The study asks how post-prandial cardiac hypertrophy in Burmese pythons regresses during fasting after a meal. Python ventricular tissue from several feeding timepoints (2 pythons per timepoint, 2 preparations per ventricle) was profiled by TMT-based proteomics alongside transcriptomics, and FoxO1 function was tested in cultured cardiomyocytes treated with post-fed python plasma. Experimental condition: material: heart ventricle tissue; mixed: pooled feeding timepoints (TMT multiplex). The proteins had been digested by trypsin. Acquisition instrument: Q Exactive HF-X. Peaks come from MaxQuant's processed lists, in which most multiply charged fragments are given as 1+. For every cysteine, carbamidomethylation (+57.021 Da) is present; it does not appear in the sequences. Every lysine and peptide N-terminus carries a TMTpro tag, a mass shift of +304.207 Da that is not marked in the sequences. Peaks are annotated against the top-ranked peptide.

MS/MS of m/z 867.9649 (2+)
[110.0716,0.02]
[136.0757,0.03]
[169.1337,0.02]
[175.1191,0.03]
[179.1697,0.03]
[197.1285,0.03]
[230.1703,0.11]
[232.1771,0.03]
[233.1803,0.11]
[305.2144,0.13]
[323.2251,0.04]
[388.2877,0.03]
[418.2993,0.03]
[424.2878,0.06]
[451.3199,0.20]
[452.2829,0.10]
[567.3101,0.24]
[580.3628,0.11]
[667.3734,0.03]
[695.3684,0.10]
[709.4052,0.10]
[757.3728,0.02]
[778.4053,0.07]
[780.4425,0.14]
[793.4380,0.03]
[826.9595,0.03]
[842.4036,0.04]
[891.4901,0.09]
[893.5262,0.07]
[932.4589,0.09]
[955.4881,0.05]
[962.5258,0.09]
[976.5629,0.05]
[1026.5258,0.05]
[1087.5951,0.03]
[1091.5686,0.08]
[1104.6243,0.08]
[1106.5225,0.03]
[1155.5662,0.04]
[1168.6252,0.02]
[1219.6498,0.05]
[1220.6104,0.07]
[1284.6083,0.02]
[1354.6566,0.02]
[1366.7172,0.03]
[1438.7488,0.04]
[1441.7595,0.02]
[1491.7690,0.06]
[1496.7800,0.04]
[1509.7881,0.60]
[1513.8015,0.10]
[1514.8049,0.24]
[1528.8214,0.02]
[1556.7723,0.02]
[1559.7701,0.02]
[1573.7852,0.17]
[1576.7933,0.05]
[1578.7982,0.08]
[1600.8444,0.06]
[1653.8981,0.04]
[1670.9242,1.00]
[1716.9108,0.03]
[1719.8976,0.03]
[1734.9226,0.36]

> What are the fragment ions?
451.3199 (y(1)), 580.3628 (y(2)), 709.4052 (y(3)), 780.4425 (y(4)), 893.5262 (y(5)), 1168.6252 (y(7)), 452.2829 (b(1)), 567.3101 (b(2)), 695.3684 (b(3)), 842.4036 (b(4)), 955.4881 (b(5)), 1026.5258 (b(6)), 1155.5662 (b(7)), 1284.6083 (b(8)), 976.5629 (y(6)-CH4SO), 1104.6243 (y(7)-CH4SO), 1219.6498 (y(8)-CH4SO), 778.4053 (b(4)-CH4SO), 891.4901 (b(5)-CH4SO), 962.5258 (b(6)-CH4SO), 1091.5686 (b(7)-CH4SO), 1220.6104 (b(8)-CH4SO), 424.2878 (a(1)), 667.3734 (a(3)), 1734.9226 (precursor), 305.2144 (intact tag)

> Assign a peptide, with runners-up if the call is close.
- FDQM(+15.99)LAEEK 0.99